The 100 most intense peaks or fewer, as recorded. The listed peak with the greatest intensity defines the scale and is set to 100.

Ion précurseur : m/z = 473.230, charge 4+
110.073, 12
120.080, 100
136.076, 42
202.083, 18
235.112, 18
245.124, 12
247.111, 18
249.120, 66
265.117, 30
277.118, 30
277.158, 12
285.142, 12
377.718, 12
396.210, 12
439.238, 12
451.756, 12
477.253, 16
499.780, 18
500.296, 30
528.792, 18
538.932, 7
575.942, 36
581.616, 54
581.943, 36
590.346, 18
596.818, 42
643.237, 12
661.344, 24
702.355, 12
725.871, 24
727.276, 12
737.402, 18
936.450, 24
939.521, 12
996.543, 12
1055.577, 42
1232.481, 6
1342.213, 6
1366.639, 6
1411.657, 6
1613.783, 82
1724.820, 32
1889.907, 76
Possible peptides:
1. FEYEEHGPFFLYRR | near certain
Modifications: none | Formula: C91H120N22O23 | Monoisotopic mass: 1888.8897 Da | Explained intensity: 58% | Cleavages seen: 8 of 13 | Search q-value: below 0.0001 | Neutral mass: 1888.891 Da
Matched peaks:
120.08: immonium F
1613.78: y12
249.12: a2
581.62: y13 3+
596.82: y9 2+
136.08: immonium Y
1055.58: y8
1724.82: y13-H2O
277.12: b2
661.34: y10 2+
725.87: y11 2+
499.78: y7 2+
590.35: y4-NH3
737.40: y5-NH3
477.25: y3-NH3
110.07: immonium H
377.72: y5 2+

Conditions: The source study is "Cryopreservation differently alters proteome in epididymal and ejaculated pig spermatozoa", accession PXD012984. Taxon: Sus scrofa domesticus. Experimental condition: material: spermatozoa. Proteins were subjected to digestion with trypsin. Instrument of acquisition: TripleTOF 5600.